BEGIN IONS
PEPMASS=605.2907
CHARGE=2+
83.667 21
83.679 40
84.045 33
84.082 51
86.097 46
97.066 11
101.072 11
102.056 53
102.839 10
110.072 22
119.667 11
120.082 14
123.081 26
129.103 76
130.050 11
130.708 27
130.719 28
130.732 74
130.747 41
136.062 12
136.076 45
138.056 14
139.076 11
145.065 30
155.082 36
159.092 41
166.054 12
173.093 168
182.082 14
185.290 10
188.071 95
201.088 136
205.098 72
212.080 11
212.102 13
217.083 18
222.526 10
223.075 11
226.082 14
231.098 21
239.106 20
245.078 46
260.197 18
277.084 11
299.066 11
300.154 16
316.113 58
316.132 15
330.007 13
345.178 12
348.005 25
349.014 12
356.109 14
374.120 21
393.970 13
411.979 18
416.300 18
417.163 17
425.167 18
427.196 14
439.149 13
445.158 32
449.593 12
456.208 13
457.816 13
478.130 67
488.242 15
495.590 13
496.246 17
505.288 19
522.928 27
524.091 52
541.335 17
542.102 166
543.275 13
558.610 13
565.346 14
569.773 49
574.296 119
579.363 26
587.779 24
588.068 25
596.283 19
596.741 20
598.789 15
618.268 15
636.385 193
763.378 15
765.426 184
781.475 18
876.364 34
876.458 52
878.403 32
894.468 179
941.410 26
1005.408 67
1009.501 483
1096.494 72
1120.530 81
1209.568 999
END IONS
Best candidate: AEDEEGYRKL
Confidence in the match: secure
Mods: none
Chemical formula: C51H80N14O20
Calculated monoisotopic mass: 1208.5673 Da
Intensity explained: 40%
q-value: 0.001
Precursor neutral mass: 1208.567 Da
Labelled peaks:
- 84.045: Imm-E-H2O
- 84.082: Imm-K-NH3
- 86.097: Imm-L/I
- 102.056: Imm-E
- 136.076: Imm-Y
- 173.093: a2
- 201.088: b2
- 260.197: y2
- 316.113: b3
- 356.109: internal-EDE-H2O
- 374.120: internal-EDE
- 416.300: y3
- 417.163: a4
- 445.158: b4
- 496.246: y8-H2O++
- 505.288: internal-GYRK
- 569.773: y9++
- 579.363: y4
- 596.283: precursor-H2O++
- 636.385: y5
- 765.426: y6
- 876.458: y7-H2O
- 894.468: y7
- 1009.501: y8
- 1120.530: y9-H2O

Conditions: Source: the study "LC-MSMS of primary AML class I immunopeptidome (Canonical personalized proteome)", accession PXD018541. The sample was obtained from Homo sapiens. Experimental condition: material: xenograft tumor from NSG mouse; clinical group: acute myeloid leukemia; extract: MHC class I peptides. Proteolytic digestion was not part of the sample preparation. Mass spectrometer used: Q Exactive HF.